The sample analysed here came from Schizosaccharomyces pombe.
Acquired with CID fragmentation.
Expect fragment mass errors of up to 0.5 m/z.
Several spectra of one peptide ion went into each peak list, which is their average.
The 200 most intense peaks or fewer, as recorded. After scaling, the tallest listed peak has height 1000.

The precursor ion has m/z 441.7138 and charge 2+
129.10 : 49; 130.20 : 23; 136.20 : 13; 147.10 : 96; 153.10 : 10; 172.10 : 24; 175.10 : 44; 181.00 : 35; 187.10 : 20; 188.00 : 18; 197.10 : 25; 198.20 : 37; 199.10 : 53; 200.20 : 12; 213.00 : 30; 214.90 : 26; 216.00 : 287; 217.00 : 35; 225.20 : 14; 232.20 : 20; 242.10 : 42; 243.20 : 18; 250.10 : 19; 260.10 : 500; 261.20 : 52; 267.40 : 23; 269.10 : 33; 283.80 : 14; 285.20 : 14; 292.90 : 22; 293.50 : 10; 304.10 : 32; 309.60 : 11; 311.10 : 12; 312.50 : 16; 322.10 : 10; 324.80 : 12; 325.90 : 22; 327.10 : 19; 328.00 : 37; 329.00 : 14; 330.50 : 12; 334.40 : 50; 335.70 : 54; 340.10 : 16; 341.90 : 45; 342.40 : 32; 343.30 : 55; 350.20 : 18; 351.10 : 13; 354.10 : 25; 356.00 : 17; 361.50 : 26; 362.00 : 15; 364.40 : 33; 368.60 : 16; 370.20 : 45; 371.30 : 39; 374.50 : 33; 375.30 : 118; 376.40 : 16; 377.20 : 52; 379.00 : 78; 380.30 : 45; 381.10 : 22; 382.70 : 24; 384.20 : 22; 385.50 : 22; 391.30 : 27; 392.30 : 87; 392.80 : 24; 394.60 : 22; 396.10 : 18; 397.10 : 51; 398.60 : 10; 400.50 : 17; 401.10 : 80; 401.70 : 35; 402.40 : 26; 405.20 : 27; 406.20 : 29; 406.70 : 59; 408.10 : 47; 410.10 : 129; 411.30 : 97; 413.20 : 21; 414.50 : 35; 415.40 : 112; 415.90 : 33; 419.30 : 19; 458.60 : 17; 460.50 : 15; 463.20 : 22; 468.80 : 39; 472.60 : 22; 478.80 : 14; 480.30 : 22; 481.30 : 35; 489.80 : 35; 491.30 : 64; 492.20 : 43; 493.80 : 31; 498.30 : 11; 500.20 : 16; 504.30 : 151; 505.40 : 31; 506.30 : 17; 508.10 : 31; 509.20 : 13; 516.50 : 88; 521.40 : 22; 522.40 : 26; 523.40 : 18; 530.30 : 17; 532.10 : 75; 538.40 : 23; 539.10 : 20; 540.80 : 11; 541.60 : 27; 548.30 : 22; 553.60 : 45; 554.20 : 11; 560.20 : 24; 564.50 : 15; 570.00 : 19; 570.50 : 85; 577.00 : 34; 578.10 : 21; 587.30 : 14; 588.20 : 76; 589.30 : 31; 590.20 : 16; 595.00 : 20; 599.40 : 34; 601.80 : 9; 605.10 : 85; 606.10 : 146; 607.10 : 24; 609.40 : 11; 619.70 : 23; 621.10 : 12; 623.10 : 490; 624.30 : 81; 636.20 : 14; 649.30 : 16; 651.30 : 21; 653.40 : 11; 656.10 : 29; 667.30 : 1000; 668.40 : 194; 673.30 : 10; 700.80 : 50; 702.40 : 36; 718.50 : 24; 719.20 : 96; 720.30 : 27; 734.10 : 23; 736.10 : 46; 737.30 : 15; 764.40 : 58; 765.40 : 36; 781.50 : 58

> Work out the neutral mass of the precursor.
881.413 Da = 2 × (m/z − 1.00728).

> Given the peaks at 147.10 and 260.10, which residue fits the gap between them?
That is a gap of 113.00, so it matches leucine or isoleucine (L/I) (residue mass 113.08).

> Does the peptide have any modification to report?
No, none.

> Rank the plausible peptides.
#1 TNYEDIK, confident

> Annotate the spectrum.
147.10 y1
199.10 b2-NH3
216.00 b2
260.10 y2
375.30 y3
376.40 y3 M+1
504.30 y4
505.40 y4 M+1
508.10 b4
509.20 b4 M+1
605.10 b5-H2O
606.10 b5-NH3
607.10 b5-NH3 M+1
623.10 b5
667.30 y5
668.40 y5 M+1
719.20 b6-NH3
720.30 b6-NH3 M+1

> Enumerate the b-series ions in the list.
b2, b4 and b5.

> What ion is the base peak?
The peak at m/z 667.30 is the ion y5, which here means the last 5 residues (YEDIK), charge 1+.